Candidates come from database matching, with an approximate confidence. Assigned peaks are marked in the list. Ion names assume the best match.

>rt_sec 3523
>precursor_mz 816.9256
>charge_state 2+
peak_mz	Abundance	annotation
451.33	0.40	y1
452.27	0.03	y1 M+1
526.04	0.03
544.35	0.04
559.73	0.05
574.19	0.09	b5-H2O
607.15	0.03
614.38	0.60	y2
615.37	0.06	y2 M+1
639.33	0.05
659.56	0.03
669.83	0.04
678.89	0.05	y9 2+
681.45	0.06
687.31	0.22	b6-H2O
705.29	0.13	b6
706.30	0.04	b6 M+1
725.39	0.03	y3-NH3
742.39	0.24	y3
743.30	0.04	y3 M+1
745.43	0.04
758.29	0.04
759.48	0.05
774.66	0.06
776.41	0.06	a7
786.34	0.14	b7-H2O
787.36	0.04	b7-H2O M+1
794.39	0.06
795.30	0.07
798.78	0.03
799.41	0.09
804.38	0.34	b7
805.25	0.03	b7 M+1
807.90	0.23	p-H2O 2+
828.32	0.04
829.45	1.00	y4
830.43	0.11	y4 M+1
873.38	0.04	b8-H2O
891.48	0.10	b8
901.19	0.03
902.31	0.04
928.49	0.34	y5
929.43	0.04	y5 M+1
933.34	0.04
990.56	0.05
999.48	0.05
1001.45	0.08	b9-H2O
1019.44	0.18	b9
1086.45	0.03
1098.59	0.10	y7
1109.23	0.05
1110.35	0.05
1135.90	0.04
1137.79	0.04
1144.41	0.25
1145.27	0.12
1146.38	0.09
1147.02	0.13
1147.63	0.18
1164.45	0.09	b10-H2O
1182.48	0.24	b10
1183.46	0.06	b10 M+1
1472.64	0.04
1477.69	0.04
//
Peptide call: EFEEGLVSQYK[TMTpro] - 99%
Mods: a TMTpro tag on K11; Elemental formula: C68[13C]7H114N14[15N]2O24; Precursor error: -0.1 ppm; Intensity explained: 71%; Backbone bonds with an ion: 7 of 10; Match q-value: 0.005; From protein: Nucleolar complex protein 3 homolog (NOC3L, Q8WTT2); Order not fixed by the main ion series: E1-F2, G5-L6

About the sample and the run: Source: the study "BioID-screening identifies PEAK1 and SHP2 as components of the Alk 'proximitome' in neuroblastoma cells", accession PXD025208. Organism of origin: Homo sapiens. Proteins were cut into peptides with trypsin. Fragmentation was carried out by CID, with Orbitrap Fusion Lumos as the instrument. Fragment tolerance: 0.5 m/z.